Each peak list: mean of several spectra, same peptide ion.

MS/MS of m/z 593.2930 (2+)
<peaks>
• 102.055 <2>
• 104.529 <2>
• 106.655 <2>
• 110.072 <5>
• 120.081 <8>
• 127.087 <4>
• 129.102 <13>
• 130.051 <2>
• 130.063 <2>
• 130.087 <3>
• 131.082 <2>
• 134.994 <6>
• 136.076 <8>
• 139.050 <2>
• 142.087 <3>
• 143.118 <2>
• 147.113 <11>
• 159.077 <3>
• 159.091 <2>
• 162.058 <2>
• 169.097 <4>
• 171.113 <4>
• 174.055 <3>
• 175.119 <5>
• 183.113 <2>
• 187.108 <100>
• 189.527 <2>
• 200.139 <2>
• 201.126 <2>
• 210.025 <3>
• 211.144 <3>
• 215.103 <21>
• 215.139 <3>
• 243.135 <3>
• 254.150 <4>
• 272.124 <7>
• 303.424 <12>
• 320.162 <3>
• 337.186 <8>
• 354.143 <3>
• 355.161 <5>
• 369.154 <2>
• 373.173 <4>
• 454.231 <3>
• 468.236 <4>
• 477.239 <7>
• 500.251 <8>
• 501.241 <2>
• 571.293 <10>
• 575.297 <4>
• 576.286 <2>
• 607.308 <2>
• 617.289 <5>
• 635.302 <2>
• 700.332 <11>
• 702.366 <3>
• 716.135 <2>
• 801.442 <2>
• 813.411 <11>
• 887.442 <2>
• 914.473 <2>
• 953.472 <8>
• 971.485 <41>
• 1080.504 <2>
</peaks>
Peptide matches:
1) DVGTLEAYW[Trp->Kynurenin]K | 99%
Chemical formula: C54H80N12O18; Calculated mass: 1184.5714 Da; From protein: Glucose-1-phosphate adenylyltransferase (glgC, P0A6V1); Position in protein: 276-285; Taxon: Escherichia coli; Order not shown by the fragments: D1-V2
Peaks accounted for: 102.06 is imm. E | 129.10 is y1-18 | 130.09 is y1-17 | 131.08 is internal GT-28 | 136.08 is imm. Y | 147.11 is y1 | 159.08 is internal GT | 159.09 is imm. W | 187.11 is a2 | 215.10 is b2 | 215.14 is internal TL | 243.14 is internal LE | 272.12 is b3 | 320.16 is y2-17 | 337.19 is y2 | 354.14 is internal YW[Trp->Kynurenin] | 355.16 is b4-18 | 373.17 is b4 | 477.24 is y8-18^2 | 500.25 is y3 | 571.29 is y4 | 700.33 is y5 | 813.41 is y6 | 914.47 is y7 | 953.47 is y8-18 | 971.49 is y8

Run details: The sample was obtained from Escherichia coli. Precursors were fragmented using HCD.